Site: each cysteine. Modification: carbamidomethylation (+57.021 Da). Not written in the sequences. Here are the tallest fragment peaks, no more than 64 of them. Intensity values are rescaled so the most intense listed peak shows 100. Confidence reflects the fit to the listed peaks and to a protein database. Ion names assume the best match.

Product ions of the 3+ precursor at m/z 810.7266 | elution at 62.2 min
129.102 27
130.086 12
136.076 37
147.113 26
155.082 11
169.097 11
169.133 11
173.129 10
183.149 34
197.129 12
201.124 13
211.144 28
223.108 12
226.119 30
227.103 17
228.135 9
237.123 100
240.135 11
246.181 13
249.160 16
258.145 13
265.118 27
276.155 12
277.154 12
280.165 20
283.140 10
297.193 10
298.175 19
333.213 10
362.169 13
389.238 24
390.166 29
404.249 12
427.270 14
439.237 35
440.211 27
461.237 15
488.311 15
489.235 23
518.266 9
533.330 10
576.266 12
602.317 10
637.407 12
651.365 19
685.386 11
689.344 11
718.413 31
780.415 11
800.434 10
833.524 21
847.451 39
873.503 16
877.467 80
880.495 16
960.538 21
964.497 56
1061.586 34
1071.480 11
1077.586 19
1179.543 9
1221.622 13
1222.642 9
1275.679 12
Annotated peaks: 147.113 -> y1 +K; 276.155 -> y2 +E; 389.238 -> y3 +I; 488.311 -> y4 +V; 651.365 -> y5 +Y; 780.415 -> y6 +E; 877.467 -> y7 +P; 439.237 -> y7++; 964.497 -> y8 +S; 1077.586 -> y9 +L; 265.118 -> b2 +TY; 362.169 -> b3 +P; 129.102 -> y1-H2O; 130.086 -> y1-NH3; 258.145 -> y2-H2O; 602.317 -> y11-H2O++; 237.123 -> a2; 155.082 -> GP internal; 173.129 -> LS-CO internal; 183.149 -> PL-CO internal; 201.124 -> LS internal; 211.144 -> PL internal; 226.119 -> PQ internal; 227.103 -> PE internal; 280.165 -> PLS-H2O internal; 283.140 -> GPQ internal; 298.175 -> PLS internal; 390.166 -> PEY internal; 461.237 -> YPLS internal; 489.235 -> PEYV internal; 518.266 -> PLSYG internal; 136.076 -> Imm-Y
Possible sequences: {"TYPLSYGPQSDGSLSPEYVIEK": 0.99}
Molecular formula: C110H164N24O38
Theoretical neutral mass: 2429.1638 Da
Matched intensity: 63%
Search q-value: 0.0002
Species: Mycobacterium tuberculosis
Measured neutral mass: 2429.158 Da
Likely co-fragmented peptide: IGKQPIPVPAGVDVTIEGQSISVK (3+, m/z 811.46): 246.181 -> y2; 333.213 -> y3; 427.270 -> b4; 533.330 -> y5; 637.407 -> b6; 718.413 -> y7; 833.524 -> b8; 847.451 -> y8; 960.538 -> y9; 1061.586 -> y10; 1275.679 -> y12

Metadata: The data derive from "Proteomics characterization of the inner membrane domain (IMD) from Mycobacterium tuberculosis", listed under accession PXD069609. Sample organism: Mycobacterium tuberculosis TBR27. Conditions of this sample: material: inner membrane domain fraction; medium: Middlebrook 7H9 with OADC. The digest was prepared with trypsin. Spectrometer: Q Exactive.